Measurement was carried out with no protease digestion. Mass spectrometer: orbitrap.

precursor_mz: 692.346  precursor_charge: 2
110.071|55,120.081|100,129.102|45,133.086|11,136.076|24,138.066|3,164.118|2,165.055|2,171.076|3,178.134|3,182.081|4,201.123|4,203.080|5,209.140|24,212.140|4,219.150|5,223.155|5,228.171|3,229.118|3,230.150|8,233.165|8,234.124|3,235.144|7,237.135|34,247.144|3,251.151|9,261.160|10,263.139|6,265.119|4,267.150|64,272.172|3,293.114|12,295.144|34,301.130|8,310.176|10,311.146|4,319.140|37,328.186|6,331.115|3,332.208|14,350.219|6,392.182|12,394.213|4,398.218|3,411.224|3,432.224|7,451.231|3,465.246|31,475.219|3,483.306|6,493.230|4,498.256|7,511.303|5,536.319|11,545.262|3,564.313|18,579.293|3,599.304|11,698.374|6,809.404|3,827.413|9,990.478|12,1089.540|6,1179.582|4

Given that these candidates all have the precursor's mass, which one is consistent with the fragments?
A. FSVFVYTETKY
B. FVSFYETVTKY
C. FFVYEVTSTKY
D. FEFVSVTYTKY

Chosen: C (FFVYEVTSTKY).

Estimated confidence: 99%
Identified fragments:
120.081 F immonium
136.076 Y immonium
182.081 y1+
267.150 a2+
295.144 b2+
310.176 y2+
392.182 internal VYE
394.213 b3+
411.224 y3+
493.230 internal YEVT
498.256 y4+
599.304 y5+
698.374 y6+
809.404 y7-H2O+
827.413 y7+
990.478 y8+
1089.540 y9+